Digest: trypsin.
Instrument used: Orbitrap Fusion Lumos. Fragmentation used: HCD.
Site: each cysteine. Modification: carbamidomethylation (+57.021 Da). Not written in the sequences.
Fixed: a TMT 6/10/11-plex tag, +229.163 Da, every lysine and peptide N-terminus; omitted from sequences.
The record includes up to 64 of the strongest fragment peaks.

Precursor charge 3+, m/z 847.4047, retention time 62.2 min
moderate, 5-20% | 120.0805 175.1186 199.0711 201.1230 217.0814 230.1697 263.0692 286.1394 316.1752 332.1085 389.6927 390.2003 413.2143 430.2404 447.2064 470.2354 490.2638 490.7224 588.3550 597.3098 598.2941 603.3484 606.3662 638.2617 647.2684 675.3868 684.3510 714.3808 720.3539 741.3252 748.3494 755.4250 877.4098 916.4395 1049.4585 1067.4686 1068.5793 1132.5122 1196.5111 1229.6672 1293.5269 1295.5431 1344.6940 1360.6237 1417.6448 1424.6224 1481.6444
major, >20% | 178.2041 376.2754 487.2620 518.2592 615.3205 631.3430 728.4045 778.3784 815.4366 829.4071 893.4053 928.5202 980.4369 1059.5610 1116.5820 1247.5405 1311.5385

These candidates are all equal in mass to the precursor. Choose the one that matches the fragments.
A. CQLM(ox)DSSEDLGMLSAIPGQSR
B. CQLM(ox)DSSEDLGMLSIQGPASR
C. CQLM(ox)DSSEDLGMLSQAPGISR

Best fit: B

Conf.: 99%
Assigned peaks: 175.1186 y1 | 199.0711 int. SE-18 | 201.1230 int. LS | 217.0814 int. SE | 230.1697 tag ion | 263.0692 int. M(ox)D | 286.1394 int. DLG | 332.1085 int. SED | 390.2003 b1 | 413.2143 y4-17 | 430.2404 y4 | 470.2354 y5-17 | 487.2620 y5 | 490.2638 a2 | 518.2592 b2 | 597.3098 y6-18 | 598.2941 y6-17 | 603.3484 a3 | 615.3205 y6 | 631.3430 b3 | 714.3808 b4-64 | 728.4045 y7 | 778.3784 b4 | 815.4366 y8 | 829.4071 b5-64 | 893.4053 b5 | 916.4395 b6-64 | 928.5202 y9 | 980.4369 b6 | 1049.4585 b7-18 | 1059.5610 y10 | 1067.4686 b7 | 1116.5820 y11 | 1132.5122 b8-64 | 1196.5111 b8 | 1229.6672 y12 | 1247.5405 b9-64 | 1293.5269 b9-18 | 1311.5385 b9 | 1344.6940 y13 | 1360.6237 b10-64 | 1417.6448 b11-64 | 1424.6224 b10 | 1481.6444 b11